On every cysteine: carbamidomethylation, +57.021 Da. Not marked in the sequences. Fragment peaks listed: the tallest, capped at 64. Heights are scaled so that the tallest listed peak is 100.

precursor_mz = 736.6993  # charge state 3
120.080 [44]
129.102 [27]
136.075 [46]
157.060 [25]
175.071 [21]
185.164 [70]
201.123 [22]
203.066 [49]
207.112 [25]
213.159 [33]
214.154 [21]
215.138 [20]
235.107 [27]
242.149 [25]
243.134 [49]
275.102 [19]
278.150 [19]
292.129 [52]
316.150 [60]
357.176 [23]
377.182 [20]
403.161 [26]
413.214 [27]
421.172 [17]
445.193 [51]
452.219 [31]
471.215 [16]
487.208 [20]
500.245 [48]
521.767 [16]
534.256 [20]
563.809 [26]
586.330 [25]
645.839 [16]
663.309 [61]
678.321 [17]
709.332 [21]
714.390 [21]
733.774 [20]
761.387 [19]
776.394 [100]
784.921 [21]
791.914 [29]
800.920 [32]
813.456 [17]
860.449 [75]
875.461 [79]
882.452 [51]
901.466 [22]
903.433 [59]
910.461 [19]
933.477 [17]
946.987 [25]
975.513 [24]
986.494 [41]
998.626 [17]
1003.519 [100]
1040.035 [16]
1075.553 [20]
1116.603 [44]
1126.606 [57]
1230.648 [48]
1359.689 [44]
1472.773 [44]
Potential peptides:
- SDLEYQLENIQVLYSHEK | 99%
Modifications: none
Molecular formula: C98H150N24O34
Error: +0.7 ppm
Explained intensity: 63%
Bond coverage: 14 of 17
Source protein: Citron Rho-interacting kinase (CIT, O14578)
Protein's organism: Homo sapiens
Measured neutral mass: 2207.076 Da
Residues the ladder does not order: S1-D2, H16-K18
Explained peaks:
120.080 [44] <?>
129.102 [27] <y1-H2O>
136.075 [46] <immonium Y>
157.060 [25] <?>
175.071 [21] <a2>
185.164 [70] <internal VL-CO>
201.123 [22] <?>
203.066 [49] <b2>
207.112 [25] <y3(2+)>
213.159 [33] <internal VL>
214.154 [21] <internal QL-CO>
215.138 [20] <internal LE-CO>
235.107 [27] <?>
242.149 [25] <internal QL>
243.134 [49] <internal LE>
275.102 [19] <?>
278.150 [19] <?>
292.129 [52] <internal YQ>
316.150 [60] <b3>
357.176 [23] <internal LEN>
377.182 [20] <?>
403.161 [26] <internal EYQ-H2O>
413.214 [27] <y3>
421.172 [17] <internal EYQ>
445.193 [51] <b4>
452.219 [31] <?>
471.215 [16] <?>
487.208 [20] <?>
500.245 [48] <y4>
521.767 [16] <?>
534.256 [20] <internal LEYQ>
563.809 [26] <?>
586.330 [25] <?>
645.839 [16] <?>
663.309 [61] <y5>
678.321 [17] <?>
709.332 [21] <?>
714.390 [21] <?>
733.774 [20] <?>
761.387 [19] <?>
776.394 [100] <y6>
784.921 [21] <?>
791.914 [29] <y13-H2O(2+)>
800.920 [32] <y13(2+)>
813.456 [17] <?>
860.449 [75] <?>
875.461 [79] <y7>
882.452 [51] <y14(2+)>
901.466 [22] <?>
903.433 [59] <?>
910.461 [19] <?>
933.477 [17] <?>
946.987 [25] <?>
975.513 [24] <?>
986.494 [41] <y8-NH3>
998.626 [17] <?>
1003.519 [100] <y8>
1040.035 [16] <?>
1075.553 [20] <?>
1116.603 [44] <y9>
1126.606 [57] <?>
1230.648 [48] <y10>
1359.689 [44] <y11>
1472.773 [44] <y12>

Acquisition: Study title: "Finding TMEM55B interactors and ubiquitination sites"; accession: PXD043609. Biological source: Homo sapiens. Sample details: strain: U2OS; material: cells; genotype: overexpression of TMEM55B-GFP; extract: GFP immunoprecipitation, gel bands. The sample was digested using trypsin. Data were collected with HCD fragmentation on Orbitrap Fusion Lumos.